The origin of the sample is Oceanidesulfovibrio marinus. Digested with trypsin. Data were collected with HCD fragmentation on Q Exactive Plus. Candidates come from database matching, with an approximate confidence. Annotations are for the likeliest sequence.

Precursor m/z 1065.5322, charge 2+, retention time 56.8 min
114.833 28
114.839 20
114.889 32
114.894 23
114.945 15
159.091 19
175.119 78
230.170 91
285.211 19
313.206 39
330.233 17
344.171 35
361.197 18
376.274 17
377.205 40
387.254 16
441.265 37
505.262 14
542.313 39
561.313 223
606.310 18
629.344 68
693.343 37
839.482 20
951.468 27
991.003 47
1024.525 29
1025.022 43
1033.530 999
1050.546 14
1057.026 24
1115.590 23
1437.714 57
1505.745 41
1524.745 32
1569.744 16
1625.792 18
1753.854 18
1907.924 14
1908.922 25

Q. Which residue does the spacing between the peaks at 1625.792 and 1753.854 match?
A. The observed gap, 128.062, agrees with the residue mass of glutamine (Q), 128.059.

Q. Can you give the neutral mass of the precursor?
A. Multiplying (m/z − 1.00728) by 2 gives a neutral mass of 2129.050 Da.

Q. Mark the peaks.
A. y1 +R at 175.119; y2 +W at 361.197; y4 +SL at 561.313; y7 +QFD at 951.468; y11 at 1437.714; y12 +S at 1524.745; y13 +T at 1625.792; y14 +Q at 1753.854; b1 +[TMT6plex]-M[Oxidation] at 377.205; b2 +Q at 505.262; b3 +T at 606.310; b4 +S at 693.343; b7 +PLF at 1050.546; b11 at 1569.744; y2-NH3 at 344.171; b2-CH4SO at 441.265; b3-CH4SO at 542.313; b4-CH4SO at 629.344; b6-CH4SO at 839.482; b7-NH3 at 1033.530; b8-CH4SO at 1115.590; b11-CH4SO at 1505.745; imm W at 159.091; tag ion at 230.170

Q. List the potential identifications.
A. [TMT6plex]-M[Oxidation]QTSPLFEQFDSLWR - 99%

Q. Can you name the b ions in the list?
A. b1, b2, b3, b4, b7 and b11.